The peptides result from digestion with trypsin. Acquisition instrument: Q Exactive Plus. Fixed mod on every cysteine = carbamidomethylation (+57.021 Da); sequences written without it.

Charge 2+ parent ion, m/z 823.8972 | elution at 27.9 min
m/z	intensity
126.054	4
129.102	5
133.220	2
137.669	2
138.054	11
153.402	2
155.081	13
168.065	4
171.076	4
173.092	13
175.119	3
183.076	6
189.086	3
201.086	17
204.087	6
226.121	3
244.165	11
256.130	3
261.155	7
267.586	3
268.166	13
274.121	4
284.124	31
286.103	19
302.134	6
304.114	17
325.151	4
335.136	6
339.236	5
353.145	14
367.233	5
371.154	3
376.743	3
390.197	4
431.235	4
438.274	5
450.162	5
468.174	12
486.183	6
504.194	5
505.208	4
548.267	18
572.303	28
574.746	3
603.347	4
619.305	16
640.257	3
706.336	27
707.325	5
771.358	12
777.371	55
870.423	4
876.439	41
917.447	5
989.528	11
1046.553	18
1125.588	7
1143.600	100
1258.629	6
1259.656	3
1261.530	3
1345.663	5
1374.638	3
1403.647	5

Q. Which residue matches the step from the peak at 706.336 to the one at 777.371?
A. The gap comes to 71.035. The residue that fits is alanine (A), residue mass 71.037.

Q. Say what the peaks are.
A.
261.155,y3 +GGK
390.197,y4 +E
548.267,y6 +GT
619.305,y7 +A
706.336,y8 +S
777.371,y9 +A
876.439,y10 +V
989.528,y11 +L
1046.553,y12 +G
1143.600,y13 +P
572.303,y13^2
1258.629,y14 +D
1345.663,y15 +S
201.086,b2 +EA
302.134,b3 +T
504.194,b5 +SD
771.358,b8 +PGL
870.423,b9 +V
129.102,y1-H2O
1125.588,y13-H2O
183.076,b2-H2O
284.124,b3-H2O
371.154,b4-H2O
486.183,b5-H2O
640.257,b7-H2O
173.092,a2
155.081,int(PG)
171.076,int(TS-H2O)
189.086,int(TS)
268.166,int(PGL)
286.103,int(TSD-H2O)
304.114,int(TSD)
367.233,int(PGLV)
438.274,int(PGLVA)

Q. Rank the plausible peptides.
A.
* EATSDPGLVASAGTEGGK | very strong, 99%

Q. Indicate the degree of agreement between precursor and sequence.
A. The calculated value is m/z 823.8970, and the resulting error is +0.2 ppm.